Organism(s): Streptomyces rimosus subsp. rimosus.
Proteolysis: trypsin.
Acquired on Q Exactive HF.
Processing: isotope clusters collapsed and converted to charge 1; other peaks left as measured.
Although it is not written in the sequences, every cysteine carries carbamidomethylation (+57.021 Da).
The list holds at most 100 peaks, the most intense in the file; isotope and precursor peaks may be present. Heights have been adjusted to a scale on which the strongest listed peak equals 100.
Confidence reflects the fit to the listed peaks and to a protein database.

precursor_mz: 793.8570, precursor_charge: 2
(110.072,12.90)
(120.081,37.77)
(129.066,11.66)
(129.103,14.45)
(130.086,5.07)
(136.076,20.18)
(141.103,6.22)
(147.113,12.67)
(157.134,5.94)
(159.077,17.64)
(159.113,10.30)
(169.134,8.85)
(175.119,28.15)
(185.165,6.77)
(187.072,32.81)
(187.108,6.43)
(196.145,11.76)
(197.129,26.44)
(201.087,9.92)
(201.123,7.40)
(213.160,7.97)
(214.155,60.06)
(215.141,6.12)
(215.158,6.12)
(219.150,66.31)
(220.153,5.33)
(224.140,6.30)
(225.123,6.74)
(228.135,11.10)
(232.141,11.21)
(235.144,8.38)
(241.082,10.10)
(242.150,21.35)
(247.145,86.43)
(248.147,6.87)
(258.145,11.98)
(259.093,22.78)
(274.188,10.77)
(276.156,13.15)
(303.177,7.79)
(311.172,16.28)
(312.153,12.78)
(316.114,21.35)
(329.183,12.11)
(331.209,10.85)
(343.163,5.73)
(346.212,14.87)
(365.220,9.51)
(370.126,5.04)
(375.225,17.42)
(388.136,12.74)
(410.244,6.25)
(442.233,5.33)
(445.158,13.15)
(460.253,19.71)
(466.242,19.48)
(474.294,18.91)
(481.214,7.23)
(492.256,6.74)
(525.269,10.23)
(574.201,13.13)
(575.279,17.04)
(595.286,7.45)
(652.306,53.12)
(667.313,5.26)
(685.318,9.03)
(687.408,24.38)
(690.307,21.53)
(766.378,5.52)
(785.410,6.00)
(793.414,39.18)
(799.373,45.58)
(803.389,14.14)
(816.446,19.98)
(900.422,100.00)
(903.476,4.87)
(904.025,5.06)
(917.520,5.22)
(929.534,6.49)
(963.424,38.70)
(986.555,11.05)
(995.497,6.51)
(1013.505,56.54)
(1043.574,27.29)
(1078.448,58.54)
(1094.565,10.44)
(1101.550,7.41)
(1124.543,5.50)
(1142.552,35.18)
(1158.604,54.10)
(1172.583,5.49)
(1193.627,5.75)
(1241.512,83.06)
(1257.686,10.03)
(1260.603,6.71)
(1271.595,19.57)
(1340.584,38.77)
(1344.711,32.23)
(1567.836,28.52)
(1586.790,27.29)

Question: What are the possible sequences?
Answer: DAEEEITFGEYAGR (prob. 90%)

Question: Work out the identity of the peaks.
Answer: 120.081 = immonium F; 136.076 = immonium Y; 159.077 = a2; 175.119 = y1; 187.072 = b2; 232.141 = y2; 303.177 = y3; 316.114 = b3; 370.126 = internal EEE-H2O; 388.136 = internal EEE; 445.158 = b4; 466.242 = y4; 574.201 = b5; 595.286 = y5; 652.306 = y6; 799.373 = y7; 900.422 = y8; 995.497 = y9-H2O; 1013.505 = y9; 1124.543 = y10-H2O; 1142.552 = y10; 1271.595 = y11

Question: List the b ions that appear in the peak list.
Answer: b2, b3, b4 and b5.